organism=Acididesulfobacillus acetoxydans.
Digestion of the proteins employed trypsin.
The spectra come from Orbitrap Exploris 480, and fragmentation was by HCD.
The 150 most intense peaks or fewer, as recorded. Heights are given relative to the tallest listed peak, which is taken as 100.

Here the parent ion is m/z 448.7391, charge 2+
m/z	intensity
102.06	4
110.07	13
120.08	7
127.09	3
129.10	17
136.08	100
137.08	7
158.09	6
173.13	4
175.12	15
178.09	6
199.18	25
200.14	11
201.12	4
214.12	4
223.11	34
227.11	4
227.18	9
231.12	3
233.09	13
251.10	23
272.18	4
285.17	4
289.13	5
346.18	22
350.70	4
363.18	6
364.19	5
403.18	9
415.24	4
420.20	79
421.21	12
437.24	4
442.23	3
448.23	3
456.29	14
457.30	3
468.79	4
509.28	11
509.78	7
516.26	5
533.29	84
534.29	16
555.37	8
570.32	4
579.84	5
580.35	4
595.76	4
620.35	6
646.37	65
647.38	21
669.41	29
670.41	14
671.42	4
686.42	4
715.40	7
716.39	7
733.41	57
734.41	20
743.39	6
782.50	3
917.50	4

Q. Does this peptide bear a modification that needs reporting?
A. Nope.

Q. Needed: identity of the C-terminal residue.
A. It is arginine (R).

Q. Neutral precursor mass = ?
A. 895.464 Da, the result of (m/z minus 1.00728) times 2.

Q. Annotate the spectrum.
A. 136.08 immonium Y; 533.29 y5+; 420.20 y4+; 646.37 y6+; 733.41 y7+; 223.11 a2+; 251.10 b2+; 346.18 b3-H2O+; 647.38 y6+ isotope; 734.41 y7+ isotope; 534.29 y5+ isotope; 175.12 y1+; 233.09 b2-H2O+; 421.21 y4+ isotope; 403.18 y4-NH3+; 715.40 y7-H2O+; 137.08 immonium Y isotope; 363.18 y3+; 158.09 y1-NH3+; 364.19 b3+; 289.13 y2-NH3+; 516.26 y5-NH3+; 173.13 int. SL-CO; 201.12 int. SL

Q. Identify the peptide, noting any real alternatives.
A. YSLLGGMR, 99%
Another precursor seems to contribute: LLNVALPR (2+, m/z 448.29): 227.18 b2+; 272.18 y2+; 456.29 y4+; 555.37 y5+; 669.41 y6+; 782.50 y7+